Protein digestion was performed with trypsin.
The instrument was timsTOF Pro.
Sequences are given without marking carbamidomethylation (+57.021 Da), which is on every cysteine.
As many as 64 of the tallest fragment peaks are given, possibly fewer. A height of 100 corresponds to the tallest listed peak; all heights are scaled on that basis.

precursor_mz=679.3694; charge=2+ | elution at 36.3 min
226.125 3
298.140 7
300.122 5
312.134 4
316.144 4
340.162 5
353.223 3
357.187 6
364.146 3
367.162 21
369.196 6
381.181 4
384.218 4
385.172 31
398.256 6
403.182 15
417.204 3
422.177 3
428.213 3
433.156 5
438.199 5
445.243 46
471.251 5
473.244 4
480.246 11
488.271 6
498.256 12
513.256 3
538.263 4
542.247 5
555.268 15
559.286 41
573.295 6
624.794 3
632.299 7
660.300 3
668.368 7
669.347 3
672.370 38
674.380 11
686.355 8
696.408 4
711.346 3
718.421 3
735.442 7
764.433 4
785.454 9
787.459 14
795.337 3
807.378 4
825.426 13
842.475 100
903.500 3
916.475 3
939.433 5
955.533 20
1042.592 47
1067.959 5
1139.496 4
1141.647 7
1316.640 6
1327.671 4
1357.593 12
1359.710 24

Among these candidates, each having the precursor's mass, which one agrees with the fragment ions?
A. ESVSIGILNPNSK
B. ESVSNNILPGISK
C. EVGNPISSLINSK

Selected: A, ESVSIGILNPNSK. For the b and y ions, the match counts are 9 for A, 4 for B and 0 for C.

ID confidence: confident, 99%
Interpreted peaks:
842.475: y8
1042.592: y10
445.243: y4
559.286: y5
672.370: y6
385.172: b4-H2O
403.182: b4
498.256: b5-H2O
785.454: y7
1141.647: y11
298.140: b3-H2O
668.368: b7-H2O
573.295: b6
428.213: y4-NH3